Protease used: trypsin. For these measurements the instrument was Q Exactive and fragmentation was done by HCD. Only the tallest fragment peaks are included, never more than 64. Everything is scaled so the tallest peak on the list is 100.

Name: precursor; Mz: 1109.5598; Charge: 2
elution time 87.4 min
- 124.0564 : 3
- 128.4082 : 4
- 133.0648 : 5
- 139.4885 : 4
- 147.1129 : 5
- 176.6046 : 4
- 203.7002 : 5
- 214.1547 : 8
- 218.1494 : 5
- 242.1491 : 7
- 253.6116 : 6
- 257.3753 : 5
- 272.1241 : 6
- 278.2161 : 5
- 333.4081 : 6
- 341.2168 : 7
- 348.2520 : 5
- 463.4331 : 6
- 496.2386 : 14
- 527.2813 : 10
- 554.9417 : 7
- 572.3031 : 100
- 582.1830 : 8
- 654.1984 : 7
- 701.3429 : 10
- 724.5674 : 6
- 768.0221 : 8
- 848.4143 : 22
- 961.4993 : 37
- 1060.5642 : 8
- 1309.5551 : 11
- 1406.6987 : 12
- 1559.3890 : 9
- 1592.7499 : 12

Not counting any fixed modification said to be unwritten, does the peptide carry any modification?
No, none.

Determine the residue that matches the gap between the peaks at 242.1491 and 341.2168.
Gap of 99.0677 observed, consistent with residue mass 99.0684 for valine (V).

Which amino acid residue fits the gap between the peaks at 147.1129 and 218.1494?
The distance between the peaks is 71.0365, which fits the residue mass of alanine (A), 71.0371.

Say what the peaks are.
147.1129 (y1 +K), 218.1494 (y2 +A), 572.3031 (y6), 701.3429 (y7 +E), 848.4143 (y8 +F), 961.4993 (y9 +I), 1060.5642 (y10 +V), 1406.6987 (y13 +SQM), 1592.7499 (y15 +GE), 242.1491 (b2 +QL), 341.2168 (b3 +V), 496.2386 (b5-NH3), 214.1547 (a2), 272.1241 (VDG internal)

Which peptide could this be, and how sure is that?
QLVDGLGESQMVIFEPAGEAK
Certainty: 99%